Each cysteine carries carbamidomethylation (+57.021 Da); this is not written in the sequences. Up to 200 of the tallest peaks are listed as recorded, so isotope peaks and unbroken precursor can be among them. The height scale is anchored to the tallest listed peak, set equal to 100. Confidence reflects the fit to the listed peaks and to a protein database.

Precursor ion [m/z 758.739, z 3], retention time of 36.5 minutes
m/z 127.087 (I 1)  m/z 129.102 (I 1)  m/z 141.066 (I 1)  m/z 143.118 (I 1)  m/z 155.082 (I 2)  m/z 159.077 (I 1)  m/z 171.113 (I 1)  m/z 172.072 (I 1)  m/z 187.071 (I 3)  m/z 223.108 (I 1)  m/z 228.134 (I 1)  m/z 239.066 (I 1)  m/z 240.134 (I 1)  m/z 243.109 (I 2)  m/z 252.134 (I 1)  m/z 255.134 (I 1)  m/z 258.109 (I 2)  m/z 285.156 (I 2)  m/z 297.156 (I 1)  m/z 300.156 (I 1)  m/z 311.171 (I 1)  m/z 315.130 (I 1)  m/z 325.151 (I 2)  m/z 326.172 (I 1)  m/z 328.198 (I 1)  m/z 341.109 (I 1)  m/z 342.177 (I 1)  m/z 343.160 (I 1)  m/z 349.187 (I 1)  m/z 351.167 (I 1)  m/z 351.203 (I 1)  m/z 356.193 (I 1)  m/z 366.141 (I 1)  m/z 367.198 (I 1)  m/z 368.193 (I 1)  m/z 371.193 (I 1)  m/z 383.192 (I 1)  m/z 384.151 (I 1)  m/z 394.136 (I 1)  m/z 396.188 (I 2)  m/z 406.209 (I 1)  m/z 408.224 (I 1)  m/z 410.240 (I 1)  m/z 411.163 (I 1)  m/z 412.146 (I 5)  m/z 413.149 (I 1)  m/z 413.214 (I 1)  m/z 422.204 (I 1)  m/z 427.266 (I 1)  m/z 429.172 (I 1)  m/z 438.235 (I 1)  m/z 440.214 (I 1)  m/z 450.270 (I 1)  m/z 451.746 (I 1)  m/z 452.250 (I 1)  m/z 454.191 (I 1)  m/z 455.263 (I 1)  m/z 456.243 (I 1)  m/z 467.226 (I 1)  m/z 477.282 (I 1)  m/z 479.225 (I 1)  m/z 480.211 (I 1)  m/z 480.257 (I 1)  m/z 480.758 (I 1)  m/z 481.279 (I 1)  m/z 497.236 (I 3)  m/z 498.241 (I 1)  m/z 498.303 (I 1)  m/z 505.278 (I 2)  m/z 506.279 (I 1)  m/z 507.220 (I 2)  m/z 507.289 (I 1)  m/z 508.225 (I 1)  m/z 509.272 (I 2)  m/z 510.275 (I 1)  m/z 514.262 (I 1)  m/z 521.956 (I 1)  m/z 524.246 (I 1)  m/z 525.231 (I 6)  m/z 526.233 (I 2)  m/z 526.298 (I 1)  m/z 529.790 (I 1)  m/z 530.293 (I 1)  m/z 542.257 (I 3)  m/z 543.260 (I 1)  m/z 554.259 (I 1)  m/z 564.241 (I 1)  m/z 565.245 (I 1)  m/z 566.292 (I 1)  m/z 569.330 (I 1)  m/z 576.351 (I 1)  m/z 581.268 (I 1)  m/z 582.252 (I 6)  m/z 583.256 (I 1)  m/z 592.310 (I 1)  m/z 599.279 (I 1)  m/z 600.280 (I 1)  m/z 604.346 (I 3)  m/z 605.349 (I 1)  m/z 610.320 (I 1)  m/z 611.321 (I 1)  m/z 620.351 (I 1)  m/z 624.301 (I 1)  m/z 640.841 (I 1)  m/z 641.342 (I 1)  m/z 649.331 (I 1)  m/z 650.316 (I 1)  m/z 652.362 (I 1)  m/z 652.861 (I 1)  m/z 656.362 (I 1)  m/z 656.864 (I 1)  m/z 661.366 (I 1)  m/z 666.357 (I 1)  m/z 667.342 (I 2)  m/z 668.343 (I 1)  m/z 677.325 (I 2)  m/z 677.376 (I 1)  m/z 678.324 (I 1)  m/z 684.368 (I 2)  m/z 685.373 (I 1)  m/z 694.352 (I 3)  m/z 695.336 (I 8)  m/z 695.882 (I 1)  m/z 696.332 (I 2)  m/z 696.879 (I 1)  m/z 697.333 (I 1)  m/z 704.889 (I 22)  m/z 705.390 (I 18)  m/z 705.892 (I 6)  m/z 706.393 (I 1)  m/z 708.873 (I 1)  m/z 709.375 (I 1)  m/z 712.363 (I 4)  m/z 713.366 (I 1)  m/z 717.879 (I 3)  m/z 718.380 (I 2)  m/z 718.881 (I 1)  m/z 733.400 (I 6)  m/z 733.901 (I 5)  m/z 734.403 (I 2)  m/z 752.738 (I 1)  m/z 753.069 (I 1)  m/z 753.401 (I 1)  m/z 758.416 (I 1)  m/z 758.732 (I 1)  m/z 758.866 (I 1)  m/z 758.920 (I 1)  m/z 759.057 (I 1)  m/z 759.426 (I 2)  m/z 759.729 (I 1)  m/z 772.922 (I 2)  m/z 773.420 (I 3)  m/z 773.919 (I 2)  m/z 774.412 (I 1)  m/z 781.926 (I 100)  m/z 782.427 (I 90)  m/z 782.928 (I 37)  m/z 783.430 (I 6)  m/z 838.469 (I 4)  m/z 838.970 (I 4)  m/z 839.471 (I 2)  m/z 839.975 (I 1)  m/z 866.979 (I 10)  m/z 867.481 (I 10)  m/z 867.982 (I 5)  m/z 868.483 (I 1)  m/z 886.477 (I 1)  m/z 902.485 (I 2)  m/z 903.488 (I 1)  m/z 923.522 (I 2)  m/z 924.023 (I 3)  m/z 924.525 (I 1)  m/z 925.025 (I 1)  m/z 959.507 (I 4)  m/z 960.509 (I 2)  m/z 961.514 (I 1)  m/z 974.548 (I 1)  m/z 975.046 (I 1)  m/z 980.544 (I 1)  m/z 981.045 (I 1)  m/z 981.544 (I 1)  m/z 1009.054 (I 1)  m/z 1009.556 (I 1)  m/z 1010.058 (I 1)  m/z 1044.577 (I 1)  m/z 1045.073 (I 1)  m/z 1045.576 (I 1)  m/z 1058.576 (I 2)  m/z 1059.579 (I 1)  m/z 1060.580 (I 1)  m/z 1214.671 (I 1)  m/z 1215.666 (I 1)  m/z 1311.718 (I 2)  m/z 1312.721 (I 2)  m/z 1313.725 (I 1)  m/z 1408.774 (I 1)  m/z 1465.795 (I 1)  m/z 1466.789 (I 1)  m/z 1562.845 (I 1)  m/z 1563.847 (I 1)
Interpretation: GEAGNLGIPGPPGVVGPQGPRGYK
Certainty: 0.99
Not ruled out: none found
PTMs: none | Measured neutral mass: 2273.195 Da | Order not fixed by the main ion series: G1-E2, G13-V14, P17-Q18, P20-R21, G22-K24
Assigned peaks: 781.926 is y16^2 | 782.427 is y16^2 13C | 782.928 is y16^2 13C2 | 704.889 is y14^2 | 705.390 is y14^2 13C | 866.979 is y18^2 | 867.481 is y18^2 13C | 695.336 is b8-17 | 525.231 is b6-17 | 733.400 is y15^2 | 783.430 is y16^2 13C3 | 705.892 is y14^2 13C2 | 582.252 is b7-17 | 867.982 is y18^2 13C2 | 412.146 is b5-17 | 733.901 is y15^2 13C | 959.507 is y9 | 712.363 is b8 | 838.970 is y17^2 13C | 838.469 is y17^2 | 542.257 is b6 | 694.352 is b8-18 | 773.420 is y16-17^2 | 924.023 is y19^2 13C | 187.071 is b2 | 1058.576 is y10 | 505.278 is internal-PGPPGV | 923.522 is y19^2 | 1311.718 is y13 | 155.082 is internal-PG | 243.109 is internal-AGN | 960.509 is y9 13C | 839.471 is y17^2 13C2 | 1312.721 is y13 13C | 526.233 is b6-17 13C | 684.368 is a8 | 773.919 is y16-17^2 13C | 734.403 is y15^2 13C2 | 285.156 is internal-GNL | 258.109 is b3 | 902.485 is y8 | 159.077 is a2 | 924.525 is y19^2 13C2 | 656.362 is y13^2 | 599.279 is b7 | 713.366 is b8 13C | 583.256 is b7-17 13C | 429.172 is b5 | 1059.579 is y10 13C | 514.262 is a6 | 356.193 is internal-AGNL | 252.134 is internal-PGP | 753.069 is precursor-17^3 | 1009.556 is y21^2 13C | 1009.054 is y21^2 | 1562.845 is y16 | 480.257 is y9^2 | 228.134 is internal-NL | 656.864 is y13^2 13C | 529.790 is y10^2 | 753.401 is precursor-17^3 13C | 524.246 is b6-18 | 868.483 is y18^2 13C3 | 406.209 is internal-PGPPG | 413.149 is b5-17 13C | 1045.073 is y22^2 13C | 342.177 is internal-GNLG | 1563.847 is y16 13C | 506.279 is internal-PGPPGV 13C | 315.130 is b4 | 706.393 is y14^2 13C3 | 543.260 is b6 13C | 981.045 is y20^2 13C | 677.376 is y6 | 450.270 is internal-PPGVV | 480.758 is y9^2 13C | 581.268 is b7-18 | 903.488 is y8 13C | 752.738 is precursor-18^3 | 1214.671 is y12 | 129.102 is y1-18 | 351.203 is internal-PPGV | 507.289 is internal-PPGVVG | 451.746 is y8^2 | 411.163 is b5-18 | 961.514 is y9 13C2 | 1010.058 is y21^2 13C2 | 349.187 is y3-18 | 685.373 is a8 13C | 1044.577 is y22^2 | 1313.725 is y13 13C2 | 143.118 is internal-LG-28 | 127.087 is internal-PG-28 | 410.240 is internal-PGVVG | 1465.795 is y15 | 1045.576 is y22^2 13C2 | 1408.774 is y14 | 367.198 is y3 | 980.544 is y20^2 | 1466.789 is y15 13C | 530.293 is y10^2 13C | 172.072 is internal-GN | 620.351 is y5 | 452.250 is y8^2 13C | 981.544 is y20^2 13C2 | 171.113 is internal-LG | 925.025 is y19^2 13C3 | 1215.666 is y12 13C | 600.280 is b7 13C | 1060.580 is y10 13C2 | 839.975 is y17^2 13C3

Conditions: Experimental condition: run type: standard. For these spectra the fragmentation method was HCD. These are synthetic peptides, not a digest.